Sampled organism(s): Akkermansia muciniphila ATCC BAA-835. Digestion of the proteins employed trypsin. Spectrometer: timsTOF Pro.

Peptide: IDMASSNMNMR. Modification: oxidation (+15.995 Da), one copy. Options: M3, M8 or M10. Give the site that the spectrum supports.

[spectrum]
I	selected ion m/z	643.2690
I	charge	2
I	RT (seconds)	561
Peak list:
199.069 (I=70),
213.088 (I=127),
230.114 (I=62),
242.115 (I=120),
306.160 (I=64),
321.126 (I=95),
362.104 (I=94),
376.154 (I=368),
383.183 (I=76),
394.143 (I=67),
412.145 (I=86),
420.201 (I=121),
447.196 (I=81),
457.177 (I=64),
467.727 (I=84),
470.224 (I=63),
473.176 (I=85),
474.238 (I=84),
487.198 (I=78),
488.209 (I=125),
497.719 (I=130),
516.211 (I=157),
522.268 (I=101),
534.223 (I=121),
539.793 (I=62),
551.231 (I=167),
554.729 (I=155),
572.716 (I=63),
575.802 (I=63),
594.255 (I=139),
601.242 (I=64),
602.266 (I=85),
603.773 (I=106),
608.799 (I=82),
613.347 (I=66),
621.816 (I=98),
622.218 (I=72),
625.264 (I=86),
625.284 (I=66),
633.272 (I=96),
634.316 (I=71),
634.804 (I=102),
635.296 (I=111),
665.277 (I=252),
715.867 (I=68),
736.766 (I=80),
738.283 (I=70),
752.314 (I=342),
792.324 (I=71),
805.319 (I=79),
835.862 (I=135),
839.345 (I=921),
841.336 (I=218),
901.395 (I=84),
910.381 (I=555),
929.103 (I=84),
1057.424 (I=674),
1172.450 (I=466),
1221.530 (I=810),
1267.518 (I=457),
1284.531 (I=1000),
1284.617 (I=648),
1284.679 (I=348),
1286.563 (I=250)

The peptide is IDM(+15.99)ASSNMNMR; the site is M3. Ion(s) b(3) at 376.154, y(7) at 839.345 and y(8) at 910.381: match for M3, no match for M8. A modification at M3 accounts for b(3) at 376.154, y(7) at 839.345 and y(8) at 910.381, whereas one at M10 does not.

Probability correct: 99%
Ions assigned: y(7) 839.345 | y(9) 1057.424 | y(8) 910.381 | y(10) 1172.450 | b(3) 376.154 | y(6) 752.314 | y(5) 665.277 | b(5)-18 516.211 | y(3) 420.201 | b(5) 534.223 | b(4) 447.196 | y(2) 306.160 | b(5)-64 470.224